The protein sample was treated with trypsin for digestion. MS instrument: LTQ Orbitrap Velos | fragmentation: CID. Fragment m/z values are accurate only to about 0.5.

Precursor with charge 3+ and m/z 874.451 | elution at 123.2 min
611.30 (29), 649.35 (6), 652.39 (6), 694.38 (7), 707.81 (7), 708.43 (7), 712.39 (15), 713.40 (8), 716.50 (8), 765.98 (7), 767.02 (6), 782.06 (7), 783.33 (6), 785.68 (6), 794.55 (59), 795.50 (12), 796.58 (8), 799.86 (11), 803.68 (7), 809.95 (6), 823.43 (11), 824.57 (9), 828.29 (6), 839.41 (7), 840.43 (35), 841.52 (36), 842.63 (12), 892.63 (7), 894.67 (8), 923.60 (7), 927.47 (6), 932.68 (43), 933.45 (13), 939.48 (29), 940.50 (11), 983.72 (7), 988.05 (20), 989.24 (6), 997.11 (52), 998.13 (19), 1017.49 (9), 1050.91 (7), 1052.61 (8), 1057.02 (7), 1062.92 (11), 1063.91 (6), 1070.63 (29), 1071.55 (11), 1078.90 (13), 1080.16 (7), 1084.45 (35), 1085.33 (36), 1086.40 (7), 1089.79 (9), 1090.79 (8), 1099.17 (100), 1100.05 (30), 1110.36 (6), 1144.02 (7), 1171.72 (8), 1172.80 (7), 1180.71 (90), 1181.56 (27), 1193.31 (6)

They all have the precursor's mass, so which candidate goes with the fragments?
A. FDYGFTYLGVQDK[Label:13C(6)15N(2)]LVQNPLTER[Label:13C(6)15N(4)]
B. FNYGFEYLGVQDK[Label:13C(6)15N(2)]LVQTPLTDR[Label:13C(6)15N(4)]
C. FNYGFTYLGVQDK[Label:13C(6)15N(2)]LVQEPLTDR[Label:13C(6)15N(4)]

B; FNYGFEYLGVQDK[Label:13C(6)15N(2)]LVQTPLTDR[Label:13C(6)15N(4)].

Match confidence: 0.99
Fragment ions: {"y5": 611.30, "y11^2": 652.39, "y6-H2O": 694.38, "y6": 712.39, "y6 13C": 713.40, "y12^2": 716.50, "y13^2": 765.98, "y14^2": 794.55, "y7-NH3": 823.43, "y7": 840.43, "y16^2": 932.68, "y8": 939.48, "y8 13C": 940.50, "y17^2": 997.11, "b8-NH3": 1017.49, "y9": 1052.61, "y18^2": 1070.63, "y19^2": 1099.17, "y20^2": 1180.71}